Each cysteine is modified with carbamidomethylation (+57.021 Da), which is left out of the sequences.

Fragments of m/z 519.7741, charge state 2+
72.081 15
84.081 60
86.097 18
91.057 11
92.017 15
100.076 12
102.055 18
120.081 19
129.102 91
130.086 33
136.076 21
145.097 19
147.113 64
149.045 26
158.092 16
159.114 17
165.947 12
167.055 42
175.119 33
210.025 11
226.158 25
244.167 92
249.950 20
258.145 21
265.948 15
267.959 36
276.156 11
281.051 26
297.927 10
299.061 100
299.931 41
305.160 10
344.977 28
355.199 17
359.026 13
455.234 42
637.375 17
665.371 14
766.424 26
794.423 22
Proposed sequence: ATDKTFVEK
Confidence: 0.90
Other candidates: none in contention
Mass error: -5.5 ppm; Protein match: Myosin-10 (Myh10, Q61879); Position in protein: 544-552; Observed mass: 1037.534 Da; Stretches of unproven order: A1-V7
Assigned peaks: 72.081: immonium V, 84.081: immonium K-17, 102.055: immonium E, 120.081: immonium F, 129.102: y1-18, 130.086: y1-17, 145.097: a2, 147.113: y1, 258.145: y2-18, 276.156: y2

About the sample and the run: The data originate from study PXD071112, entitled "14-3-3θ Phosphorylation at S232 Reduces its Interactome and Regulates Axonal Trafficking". Material from Mus musculus was analysed. Cleaved with trypsin. Instrument and fragmentation method: LTQ Orbitrap Velos, HCD.